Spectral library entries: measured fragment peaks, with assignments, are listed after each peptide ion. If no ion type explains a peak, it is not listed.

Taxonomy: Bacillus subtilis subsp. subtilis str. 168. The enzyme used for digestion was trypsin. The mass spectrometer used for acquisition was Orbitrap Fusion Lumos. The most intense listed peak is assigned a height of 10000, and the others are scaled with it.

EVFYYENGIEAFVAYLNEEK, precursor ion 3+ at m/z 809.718
866.43 <10000> <y7> | 795.39 <6704> <y6> | 965.49 <4993> <y8> | 519.24 <3540> <y4> | 632.32 <3232> <y5> | 1315.58 <2197> <b11> | 201.12 <2167> <a2> | 1112.56 <1779> <y9>
1312.64 <1678> <y11> | 200.14 <1473> <internal LN-CO> | 229.12 <1443> <b2> | 1244.55 <1188> <b10> | 228.13 <1036> <internal LN> | 1116.51 <992> <b9 isotope> | 1115.50 <926> <b9> | 376.19 <816> <b3>
539.25 <793> <b4> | 405.20 <786> <y3> | 1002.42 <735> <b8> | 1183.60 <728> <y10> | 276.16 <652> <y2> | 684.30 <633> <b5-H2O> | 984.41 <617> <b8-H2O> | 387.19 <570> <y3-H2O>
201.09 <562> <internal EA>
Probability correct: 99%

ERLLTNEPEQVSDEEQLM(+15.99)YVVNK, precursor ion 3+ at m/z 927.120
856.45 <10000> <b7> | 261.16 <9700> <y2> | 360.22 <7727> <y3> | 1470.67 <7162> <y12> | 921.45 <5218> <precursor-NH3+++> | 882.47 <4842> <y7> | 655.34 <4735> <b11++> | 1210.60 <4309> <b10>
1082.55 <4253> <b9> | 622.36 <3596> <y5> | 459.29 <3416> <y4> | 1139.58 <3273> <y9> | 605.81 <3219> <b10++> | 512.32 <2943> <b4> | 1309.68 <2802> <b11> | 769.39 <2744> <y6>
921.12 <2329> <precursor-H2O+++> | 885.41 <2004> <b15++> | 1152.53 <1939> <b19-NH3++> | 727.41 <1881> <b6> | 962.45 <1843> <y16++> | 838.44 <1817> <b7-H2O> | 646.83 <1801> <b11-NH3++> | 355.16 <1770> <internal PEQ>
1202.06 <1697> <b20-NH3++> | 646.34 <1671> <b11-H2O++> | 1192.59 <1574> <b10-H2O> | 244.13 <1378> <y2-NH3>
Probability correct: 99%

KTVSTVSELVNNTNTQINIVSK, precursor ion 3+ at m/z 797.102
234.14 <10000> <y2> | 791.10 <9749> <precursor-H2O+++> | 333.21 <9423> <y3> | 945.53 <7665> <b9> | 1016.57 <7536> <y9> | 1044.59 <6792> <b10> | 687.37 <5475> <b13++> | 560.34 <5451> <y5>
902.53 <4718> <y8> | 616.37 <3951> <b6> | 673.43 <3839> <y6> | 832.44 <3432> <b8> | 794.91 <3315> <b15++> | 1231.66 <3286> <y11> | 801.48 <3271> <y7> | 1029.05 <3116> <b19++>
1345.70 <3111> <y12> | 129.10 <3077> <y1-H2O> | 550.31 <2887> <y10-H2O++> | 1026.58 <2824> <b10-H2O>
Probability correct: 99%